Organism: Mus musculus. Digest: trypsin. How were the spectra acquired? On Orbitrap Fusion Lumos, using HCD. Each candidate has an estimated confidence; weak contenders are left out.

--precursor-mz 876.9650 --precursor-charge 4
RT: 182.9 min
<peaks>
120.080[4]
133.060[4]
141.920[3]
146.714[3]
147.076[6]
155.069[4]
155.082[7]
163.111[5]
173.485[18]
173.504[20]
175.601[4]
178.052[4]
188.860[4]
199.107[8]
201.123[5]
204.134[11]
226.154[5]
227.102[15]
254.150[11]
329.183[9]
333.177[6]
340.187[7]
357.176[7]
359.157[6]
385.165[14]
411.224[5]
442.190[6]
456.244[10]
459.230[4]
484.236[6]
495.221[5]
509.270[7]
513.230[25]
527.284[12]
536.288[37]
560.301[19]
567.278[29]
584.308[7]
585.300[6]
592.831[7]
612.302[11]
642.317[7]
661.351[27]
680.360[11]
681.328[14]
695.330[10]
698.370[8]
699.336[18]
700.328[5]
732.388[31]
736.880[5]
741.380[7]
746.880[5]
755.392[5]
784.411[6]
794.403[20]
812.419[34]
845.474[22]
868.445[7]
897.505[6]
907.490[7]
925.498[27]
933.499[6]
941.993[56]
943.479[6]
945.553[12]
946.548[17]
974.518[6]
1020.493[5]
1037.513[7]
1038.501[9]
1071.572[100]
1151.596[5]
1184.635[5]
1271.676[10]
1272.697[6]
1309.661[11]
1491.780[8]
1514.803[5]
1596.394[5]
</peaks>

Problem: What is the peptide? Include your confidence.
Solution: GEGIGLDVALPTGEVTLPGVSGDVSLPEIATGGLEGK, 99%

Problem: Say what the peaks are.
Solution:
| m/z | ion |
|---|---|
| 1071.572 | y(11) |
| 941.993 | y(20)^2+ |
| 536.288 | y(11)^2+ |
| 812.419 | b(9) |
| 732.388 | y(8) |
| 661.351 | y(7) |
| 925.498 | b(10) |
| 513.230 | int(PGVSGD) |
| 845.474 | y(9) |
| 794.403 | b(9)-H2O |
| 560.301 | y(6) |
| 227.102 | int(PE) |
| 527.284 | b(6) |
| 254.150 | int(PGV) |
| 1309.661 | b(14) |
| 204.134 | y(2) |
| 1271.676 | y(13) |
| 329.183 | a(4) |
| 199.107 | int(PT) |
| 1491.780 | b(16)-H2O |
| 642.317 | b(7) |
| 509.270 | b(6)-H2O |
| 907.490 | b(10)-H2O |
| 340.187 | int(LPE) |
| 155.082 | int(PG) |
| 592.831 | y(12)^2+ |
| 584.308 | y(12)-NH3^2+ |
| 741.380 | b(8) |
| 357.176 | b(4) |
| 974.518 | y(10) |
| 359.157 | int(VSGD) |
| 333.177 | y(3) |
| 897.505 | a(10) |
| 411.224 | int(PEIA) |
| 201.123 | int(VT) |
| 1184.635 | y(12) |

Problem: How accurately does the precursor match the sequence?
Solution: Calculated m/z 876.9634 implies an error of +1.8 ppm.

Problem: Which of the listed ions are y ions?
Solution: y2, y3, y6, y7, y8, y9, y10, y11, y12, y13 and y20.